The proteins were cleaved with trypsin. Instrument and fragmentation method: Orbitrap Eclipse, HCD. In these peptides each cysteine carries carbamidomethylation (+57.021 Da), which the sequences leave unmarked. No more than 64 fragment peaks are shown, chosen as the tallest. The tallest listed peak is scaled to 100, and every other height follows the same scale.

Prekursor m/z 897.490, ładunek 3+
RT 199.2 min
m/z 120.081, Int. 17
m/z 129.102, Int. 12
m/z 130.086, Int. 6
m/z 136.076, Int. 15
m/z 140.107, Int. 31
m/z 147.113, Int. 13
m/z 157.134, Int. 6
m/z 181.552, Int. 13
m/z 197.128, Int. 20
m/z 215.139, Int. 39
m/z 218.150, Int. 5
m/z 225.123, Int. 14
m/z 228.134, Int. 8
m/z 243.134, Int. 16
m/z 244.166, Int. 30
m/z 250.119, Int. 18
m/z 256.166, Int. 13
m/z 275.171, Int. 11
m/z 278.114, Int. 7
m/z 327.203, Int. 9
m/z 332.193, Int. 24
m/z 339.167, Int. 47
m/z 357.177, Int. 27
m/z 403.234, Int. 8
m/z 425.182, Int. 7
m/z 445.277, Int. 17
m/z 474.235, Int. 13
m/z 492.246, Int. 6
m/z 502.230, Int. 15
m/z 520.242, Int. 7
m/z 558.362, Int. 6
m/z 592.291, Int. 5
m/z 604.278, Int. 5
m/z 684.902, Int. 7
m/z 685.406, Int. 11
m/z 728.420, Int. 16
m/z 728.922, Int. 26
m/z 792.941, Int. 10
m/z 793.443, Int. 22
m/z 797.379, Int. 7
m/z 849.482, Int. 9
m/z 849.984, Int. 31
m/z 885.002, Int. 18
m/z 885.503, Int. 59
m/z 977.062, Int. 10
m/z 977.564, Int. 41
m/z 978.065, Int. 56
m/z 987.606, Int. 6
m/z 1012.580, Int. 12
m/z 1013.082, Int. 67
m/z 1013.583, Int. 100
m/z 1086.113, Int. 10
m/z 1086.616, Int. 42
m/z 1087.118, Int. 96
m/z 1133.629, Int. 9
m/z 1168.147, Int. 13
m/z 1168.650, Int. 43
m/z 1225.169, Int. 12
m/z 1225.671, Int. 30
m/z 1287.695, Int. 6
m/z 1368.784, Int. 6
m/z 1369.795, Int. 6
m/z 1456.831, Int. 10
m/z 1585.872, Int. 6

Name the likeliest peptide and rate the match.
  ELNYFAK[Propionyl]ALESPERPFLAILGGAK (probable, 90%)

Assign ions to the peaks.
imm. F at 120.081 | y1-H2O at 129.102 | y1-NH3 at 130.086 | imm. Y at 136.076 | y1 at 147.113 | a2 at 215.139 | y2 at 218.150 | b2-H2O at 225.123 | int(LGG) at 228.134 | b2 at 243.134 | y3 at 275.171 | int(AK[Propionyl]A) at 327.203 | y4 at 332.193 | b3-H2O at 339.167 | b3 at 357.177 | int(FAK[Propionyl]) at 403.234 | int(NYF) at 425.182 | y5 at 445.277 | a4 at 492.246 | b4-H2O at 502.230 | b4 at 520.242 | y6 at 558.362 | y13^2 at 684.902 | y14^2 at 728.420 | y14^2 isotope at 728.922 | y15^2 at 792.941 | y16^2 at 849.482 | y17^2 at 885.002 | y18^2 at 977.062 | y19^2 at 1012.580 | y20^2 at 1086.113